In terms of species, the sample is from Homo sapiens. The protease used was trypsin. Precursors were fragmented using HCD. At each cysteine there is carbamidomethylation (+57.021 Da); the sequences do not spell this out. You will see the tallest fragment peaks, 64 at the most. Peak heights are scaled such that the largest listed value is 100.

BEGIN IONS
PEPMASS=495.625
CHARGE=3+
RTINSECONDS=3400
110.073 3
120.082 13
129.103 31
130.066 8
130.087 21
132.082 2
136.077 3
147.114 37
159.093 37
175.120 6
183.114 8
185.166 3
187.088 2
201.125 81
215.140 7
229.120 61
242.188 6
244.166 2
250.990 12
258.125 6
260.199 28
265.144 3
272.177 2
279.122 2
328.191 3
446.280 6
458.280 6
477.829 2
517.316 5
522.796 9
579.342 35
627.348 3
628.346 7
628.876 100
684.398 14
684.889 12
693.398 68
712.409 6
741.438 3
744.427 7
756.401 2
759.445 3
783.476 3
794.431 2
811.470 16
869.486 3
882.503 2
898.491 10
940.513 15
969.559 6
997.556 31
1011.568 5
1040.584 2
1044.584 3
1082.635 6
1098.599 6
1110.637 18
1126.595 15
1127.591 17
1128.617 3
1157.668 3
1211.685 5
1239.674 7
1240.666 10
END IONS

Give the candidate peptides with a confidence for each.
{"VEVLERELAWLK": "very high"}

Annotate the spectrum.
  129.103 y1-H2O
  130.087 y1-NH3
  147.114 y1
  159.093 Imm-W
  201.125 a2
  229.120 b2
  242.188 y2-H2O
  258.125 internal AW
  260.199 y2
  328.191 b3
  446.280 y3
  458.280 y7(2+)
  517.316 y4
  522.796 y8(2+)
  579.342 y9(2+)
  628.876 y10(2+)
  684.398 y11-H2O(2+)
  684.889 y11-NH3(2+)
  693.398 y11(2+)
  741.438 y6-H2O
  759.445 y6
  1044.584 y8
  1157.668 y9

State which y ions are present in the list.
y1, y2, y3, y4, y6, y7, y8, y9, y10 and y11.

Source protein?
Ethanolamine kinase 2 (ETNK2, Q9NVF9), residues 222 to 233.

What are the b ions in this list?
b2 and b3.